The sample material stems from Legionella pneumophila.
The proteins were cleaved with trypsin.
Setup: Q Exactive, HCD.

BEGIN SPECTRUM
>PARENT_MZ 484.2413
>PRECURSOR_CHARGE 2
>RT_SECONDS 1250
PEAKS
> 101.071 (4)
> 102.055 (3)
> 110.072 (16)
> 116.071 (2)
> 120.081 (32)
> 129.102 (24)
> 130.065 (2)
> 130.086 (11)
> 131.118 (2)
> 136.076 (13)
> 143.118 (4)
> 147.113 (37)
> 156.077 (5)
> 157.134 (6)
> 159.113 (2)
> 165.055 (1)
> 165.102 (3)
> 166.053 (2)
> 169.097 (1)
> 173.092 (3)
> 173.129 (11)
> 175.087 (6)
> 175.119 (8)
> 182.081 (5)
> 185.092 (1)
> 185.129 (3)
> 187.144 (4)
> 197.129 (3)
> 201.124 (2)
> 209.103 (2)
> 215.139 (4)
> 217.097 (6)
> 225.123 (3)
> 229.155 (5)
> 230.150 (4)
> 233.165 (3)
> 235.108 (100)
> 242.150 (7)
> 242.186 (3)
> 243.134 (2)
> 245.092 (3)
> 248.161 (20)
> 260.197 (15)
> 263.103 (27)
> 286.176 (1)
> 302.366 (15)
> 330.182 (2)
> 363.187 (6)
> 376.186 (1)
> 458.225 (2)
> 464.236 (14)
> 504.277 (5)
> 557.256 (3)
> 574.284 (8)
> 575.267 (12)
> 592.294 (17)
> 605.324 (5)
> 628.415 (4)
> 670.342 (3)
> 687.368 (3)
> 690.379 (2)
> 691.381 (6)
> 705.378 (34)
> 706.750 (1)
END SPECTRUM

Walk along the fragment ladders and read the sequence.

The precursor ion (m/z 484.2413, charge 2+) has a neutral mass of 966.468 Da.

y series, C-terminal residue first, counted from water plus a proton (19.018):
y1 147.113: +128.095 = K
y2 248.161: +101.048 = T
y3 363.187: +115.026 = D
y4 464.236: +101.049 = T
y5 592.294: +128.058 = Q
y6 705.378: +113.084 = L/I
From the last y ion up to MH+: 262.10 = maybe D + F, or M + M; order not shown

b ions, from the N-terminus, starting at a proton (1.007):
b2 263.103: +262.096 = maybe D + F, or M + M; order not shown
b3 376.186: +113.083 = L/I

What the steps support is [262.096 Da]LQTDTK; they leave the rest open. Any L could be I.

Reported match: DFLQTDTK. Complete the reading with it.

262.096 = DF (calculated 262.095)
The whole peptide comes to 966.466 Da, against 966.468 measured.

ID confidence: 0.99
Identified fragments:
- y1, 147.113
- y2, 248.161
- y3, 363.187
- y4, 464.236
- y5, 592.294
- y6, 705.378
- b2, 263.103
- b3, 376.186
- y1-H2O, 129.102
- y1-NH3, 130.086
- y2-H2O, 230.150
- y5-H2O, 574.284
- y5-NH3, 575.267
- y6-H2O, 687.368
- b2-H2O, 245.092
- a2, 235.108
- int LQ, 242.150
- int LQTD, 458.225
- Imm-Q, 101.071
- Imm-F, 120.081